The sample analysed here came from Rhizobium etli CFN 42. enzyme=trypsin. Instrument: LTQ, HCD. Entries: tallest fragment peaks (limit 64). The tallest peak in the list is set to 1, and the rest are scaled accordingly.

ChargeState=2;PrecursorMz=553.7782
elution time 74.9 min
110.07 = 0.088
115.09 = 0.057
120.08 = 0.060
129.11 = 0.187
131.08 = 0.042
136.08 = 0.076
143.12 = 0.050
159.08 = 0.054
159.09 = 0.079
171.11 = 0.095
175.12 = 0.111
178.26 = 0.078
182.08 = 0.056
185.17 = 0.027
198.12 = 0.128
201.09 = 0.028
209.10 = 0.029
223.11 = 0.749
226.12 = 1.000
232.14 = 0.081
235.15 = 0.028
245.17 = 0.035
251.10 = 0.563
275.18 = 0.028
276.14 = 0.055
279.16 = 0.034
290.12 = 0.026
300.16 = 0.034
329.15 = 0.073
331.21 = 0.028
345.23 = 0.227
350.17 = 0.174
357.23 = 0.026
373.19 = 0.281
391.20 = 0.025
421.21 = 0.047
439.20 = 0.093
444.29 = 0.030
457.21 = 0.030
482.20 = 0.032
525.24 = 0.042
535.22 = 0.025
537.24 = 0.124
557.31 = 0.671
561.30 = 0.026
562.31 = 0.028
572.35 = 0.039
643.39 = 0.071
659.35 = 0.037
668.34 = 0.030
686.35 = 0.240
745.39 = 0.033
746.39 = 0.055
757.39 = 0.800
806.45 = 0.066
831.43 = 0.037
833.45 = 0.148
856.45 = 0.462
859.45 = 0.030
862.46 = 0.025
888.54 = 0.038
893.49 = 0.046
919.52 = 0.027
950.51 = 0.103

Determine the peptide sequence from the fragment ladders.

With m/z 553.7782 and charge 2+, the precursor has a neutral mass of 1105.542 Da.

Take water plus a proton (19.018) as the start and read the y series from the C-terminus:
y1 175.12: +156.10 = R
y2 232.14: +57.02 = G
y3 345.23: +113.09 = L/I
y5 557.31: +212.08 = a gap (could be D + P, in either order)
y6 686.35: +129.04 = E
y7 757.39: +71.04 = A
y8 856.45: +99.06 = V
Gap from the last y ion to MH+: 250.10 = a gap (could be S + Y, in either order)

b series (read from the N-terminus; start 1.007, a proton):
b2 251.10: +250.09 = a gap (could be S + Y, in either order)
b3 350.17: +99.07 = V
b4 421.21: +71.04 = A

Partial sequence: <250.09>VAE<212.08>LGR. Each L may be isoleucine.

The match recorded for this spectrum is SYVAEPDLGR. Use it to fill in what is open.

250.09: SY, 250.095 by calculation
212.08: PD, 212.080 by calculation
The peptide's calculated mass is 1105.540 Da.

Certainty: 99%
Annotation: 175.12 [y1] | 232.14 [y2] | 345.23 [y3] | 557.31 [y5] | 279.16 [y5++] | 686.35 [y6] | 757.39 [y7] | 856.45 [y8] | 251.10 [b2] | 350.17 [b3] | 421.21 [b4] | 668.34 [y6-H2O] | 223.11 [a2] | 143.12 [internal-VA-CO] | 171.11 [internal-VA] | 201.09 [internal-AE] | 300.16 [internal-VAE] | 136.08 [Imm-Y]